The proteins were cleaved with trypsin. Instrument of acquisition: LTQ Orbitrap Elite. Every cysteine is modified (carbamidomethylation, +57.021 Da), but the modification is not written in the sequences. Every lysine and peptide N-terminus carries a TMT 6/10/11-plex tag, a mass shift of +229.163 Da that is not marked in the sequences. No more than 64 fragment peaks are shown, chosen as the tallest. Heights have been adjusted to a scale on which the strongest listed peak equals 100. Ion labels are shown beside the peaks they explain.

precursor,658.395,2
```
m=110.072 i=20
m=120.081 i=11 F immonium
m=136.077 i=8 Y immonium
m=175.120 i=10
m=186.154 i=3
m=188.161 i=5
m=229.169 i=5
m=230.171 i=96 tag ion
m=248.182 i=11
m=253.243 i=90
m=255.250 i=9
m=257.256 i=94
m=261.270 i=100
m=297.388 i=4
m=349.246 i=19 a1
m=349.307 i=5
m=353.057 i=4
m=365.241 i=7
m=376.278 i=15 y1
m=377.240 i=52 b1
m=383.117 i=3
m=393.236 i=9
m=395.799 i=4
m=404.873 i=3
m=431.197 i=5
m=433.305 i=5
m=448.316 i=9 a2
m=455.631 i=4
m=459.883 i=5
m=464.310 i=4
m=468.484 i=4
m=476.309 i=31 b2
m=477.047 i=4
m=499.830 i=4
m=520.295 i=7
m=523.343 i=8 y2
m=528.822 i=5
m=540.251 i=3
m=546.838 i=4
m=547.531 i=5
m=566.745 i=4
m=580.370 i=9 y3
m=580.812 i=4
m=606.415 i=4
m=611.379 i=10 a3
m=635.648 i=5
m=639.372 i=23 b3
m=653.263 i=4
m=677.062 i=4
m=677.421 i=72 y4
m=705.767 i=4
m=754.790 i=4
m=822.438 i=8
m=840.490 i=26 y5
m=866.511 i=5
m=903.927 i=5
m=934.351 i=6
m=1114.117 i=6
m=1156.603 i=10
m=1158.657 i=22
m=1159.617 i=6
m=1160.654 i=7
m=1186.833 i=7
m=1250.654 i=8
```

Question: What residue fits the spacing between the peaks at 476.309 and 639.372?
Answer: Subtraction gives 163.063, which matches the residue mass of tyrosine (Y) (163.063).

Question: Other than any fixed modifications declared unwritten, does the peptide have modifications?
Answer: No, none to report.

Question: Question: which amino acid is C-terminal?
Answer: Lysine, i.e. K.

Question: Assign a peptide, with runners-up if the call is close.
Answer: {"FVYPGFK": "99%"}

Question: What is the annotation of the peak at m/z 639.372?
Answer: The identity of the m/z 639.372 peak is b3: the first 3 residues (FVY), charge 1+.